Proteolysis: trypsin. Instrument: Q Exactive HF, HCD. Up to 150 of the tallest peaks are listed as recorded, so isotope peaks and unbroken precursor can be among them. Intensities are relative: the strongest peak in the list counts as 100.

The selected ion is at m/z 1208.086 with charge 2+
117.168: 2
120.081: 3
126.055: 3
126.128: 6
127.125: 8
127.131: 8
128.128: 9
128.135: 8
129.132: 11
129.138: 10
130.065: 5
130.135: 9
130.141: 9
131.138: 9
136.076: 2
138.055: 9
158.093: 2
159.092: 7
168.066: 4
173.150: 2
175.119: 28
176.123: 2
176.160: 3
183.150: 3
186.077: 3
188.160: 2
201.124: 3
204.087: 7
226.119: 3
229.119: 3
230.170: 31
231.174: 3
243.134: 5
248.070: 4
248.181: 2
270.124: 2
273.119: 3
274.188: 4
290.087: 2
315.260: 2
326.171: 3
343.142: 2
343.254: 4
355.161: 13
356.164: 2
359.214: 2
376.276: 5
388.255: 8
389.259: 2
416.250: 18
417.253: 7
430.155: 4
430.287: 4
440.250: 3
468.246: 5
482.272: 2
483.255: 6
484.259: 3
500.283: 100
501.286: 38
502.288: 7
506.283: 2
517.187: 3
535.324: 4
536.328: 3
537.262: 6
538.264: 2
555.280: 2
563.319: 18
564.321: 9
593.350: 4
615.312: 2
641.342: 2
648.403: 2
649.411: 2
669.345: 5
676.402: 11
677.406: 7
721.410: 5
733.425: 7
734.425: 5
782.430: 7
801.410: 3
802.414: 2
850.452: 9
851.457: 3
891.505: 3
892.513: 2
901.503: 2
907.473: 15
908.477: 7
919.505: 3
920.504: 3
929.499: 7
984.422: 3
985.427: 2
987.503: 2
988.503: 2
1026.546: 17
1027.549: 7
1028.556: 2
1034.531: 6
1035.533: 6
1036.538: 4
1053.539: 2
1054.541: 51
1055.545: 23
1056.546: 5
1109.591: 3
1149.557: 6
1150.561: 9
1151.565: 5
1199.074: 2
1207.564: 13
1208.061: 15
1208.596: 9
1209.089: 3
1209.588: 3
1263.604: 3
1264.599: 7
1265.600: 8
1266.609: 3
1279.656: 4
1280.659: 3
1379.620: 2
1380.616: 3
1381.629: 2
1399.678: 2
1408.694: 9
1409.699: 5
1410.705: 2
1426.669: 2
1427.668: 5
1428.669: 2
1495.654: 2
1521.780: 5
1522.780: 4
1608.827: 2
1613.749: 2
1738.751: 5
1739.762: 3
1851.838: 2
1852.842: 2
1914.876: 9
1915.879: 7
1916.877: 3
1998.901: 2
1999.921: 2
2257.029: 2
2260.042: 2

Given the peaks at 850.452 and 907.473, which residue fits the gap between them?
Delta = 57.021; match: glycine (G) (residue mass 57.021).

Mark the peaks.
1264.60 y11, 343.25 b1, 430.29 b2, 593.35 b3, 721.41 b4, 850.45 b5, 907.47 b6, 1054.54 b7, 1279.66 b10, 1408.69 b11, 1521.78 b12, 1608.83 b13, 243.13 y2-18, 315.26 a1, 1026.55 a7, 226.12 PGA internal, 355.16 PGAE internal, 468.25 PGAEI internal, 555.28 PGAEIS internal, 120.08 imm. F, 136.08 imm. Y, 159.09 imm. W, 230.17 intact tag, 126.13 reporter, 127.13 reporter, 127.13 reporter, 128.13 reporter, 128.14 reporter, 129.13 reporter, 129.14 reporter, 130.14 reporter, 130.14 reporter, 131.14 reporter, 231.17 intact tag isotope, 356.16 PGAE internal isotope, 851.46 b5 isotope, 908.48 b6 isotope, 1027.55 a7 isotope, 1028.56 a7 2nd isotope, 1055.55 b7 isotope, 1056.55 b7 2nd isotope, 1265.60 y11 isotope, 1266.61 y11 2nd isotope, 1280.66 b10 isotope, 1409.70 b11 isotope, 1410.71 b11 2nd isotope, 1522.78 b12 isotope

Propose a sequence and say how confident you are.
[+229.1629]-LSYQEGFPGAEISC[+57.0215]WTVEI [good, 90%]

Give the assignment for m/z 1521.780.
m/z 1521.780 corresponds to b12, i.e. the first 12 residues (LSYQEGFPGAEI), charge 1+.